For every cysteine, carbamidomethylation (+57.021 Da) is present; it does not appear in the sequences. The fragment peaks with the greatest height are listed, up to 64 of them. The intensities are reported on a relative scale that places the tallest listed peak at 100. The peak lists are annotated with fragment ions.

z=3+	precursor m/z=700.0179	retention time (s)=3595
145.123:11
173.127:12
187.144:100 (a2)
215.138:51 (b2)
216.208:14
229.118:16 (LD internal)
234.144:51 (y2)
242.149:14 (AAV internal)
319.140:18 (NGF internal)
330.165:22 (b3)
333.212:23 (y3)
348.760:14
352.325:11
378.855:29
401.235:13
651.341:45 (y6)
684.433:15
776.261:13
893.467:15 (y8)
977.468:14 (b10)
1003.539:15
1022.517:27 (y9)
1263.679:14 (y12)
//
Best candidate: TLDFADTAAAVEEINGFVSK
Match confidence: high
Modifications: none
Calculated monoisotopic mass: 2097.0266 Da
Mass error: +2.5 ppm
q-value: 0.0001
Protein: Serpin (Serine proteinase inhibitor) superfamily protein (TGGT1_246130, S7V152)
Measured neutral mass: 2097.032 Da
Order not fixed by the main ion series: T1-L2, F4-A8, E13-I14, N15-F17, S19-K20

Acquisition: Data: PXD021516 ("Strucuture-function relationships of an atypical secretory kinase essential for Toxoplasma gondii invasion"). Organism: Toxoplasma gondii GT1. The digest was prepared with trypsin. Mass spectrometer used: Q Exactive Plus.